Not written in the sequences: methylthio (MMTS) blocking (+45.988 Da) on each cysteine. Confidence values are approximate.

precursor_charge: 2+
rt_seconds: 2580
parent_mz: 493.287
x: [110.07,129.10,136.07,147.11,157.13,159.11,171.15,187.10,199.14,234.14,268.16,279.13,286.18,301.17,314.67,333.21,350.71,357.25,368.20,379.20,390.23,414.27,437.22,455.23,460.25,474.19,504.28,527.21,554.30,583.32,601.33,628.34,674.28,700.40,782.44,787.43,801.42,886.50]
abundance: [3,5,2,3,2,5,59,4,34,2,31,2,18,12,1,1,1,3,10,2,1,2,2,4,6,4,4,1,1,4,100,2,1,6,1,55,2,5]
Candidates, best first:
#1 VVSVPGGGVSK (confidence 99%)
Modified residues: none
Formula: C43H76N12O14
Cleavages seen: 9 of 10
Protein: NTR domain-containing protein (HPBE_LOCUS16109, A0A183G3U2)
Species: Heligmosomoides polygyrus
Precursor neutral mass: 984.559 Da
Stretches of unproven order: none
Assigned peaks:
601.33	y7
171.15	a2
787.43	y9
199.14	b2
268.16	b3-H2O
286.18	b3
301.17	y7++
700.40	y8
886.50	y10
129.10	y1-H2O
583.32	y7-H2O
455.23	int PGGGVS
504.28	y6
147.11	y1
234.14	y2
390.23	y4
350.71	y8++
333.21	y3

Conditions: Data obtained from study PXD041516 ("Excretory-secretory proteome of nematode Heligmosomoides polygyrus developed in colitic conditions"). Sample organism: Heligmosomoides polygyrus bakeri. L4 larvae collected 6 days post infection, cultured in vitro by sex; excretory-secretory proteins trypsin digested; LC-MS/MS on LTQ Orbitrap Elite (HCD); Mascot search against NCBInr Nematoda. The sample: material: excretory-secretory products; time: L4 stage (6 days post infection). Cleaved with trypsin. Run on LTQ Orbitrap Elite.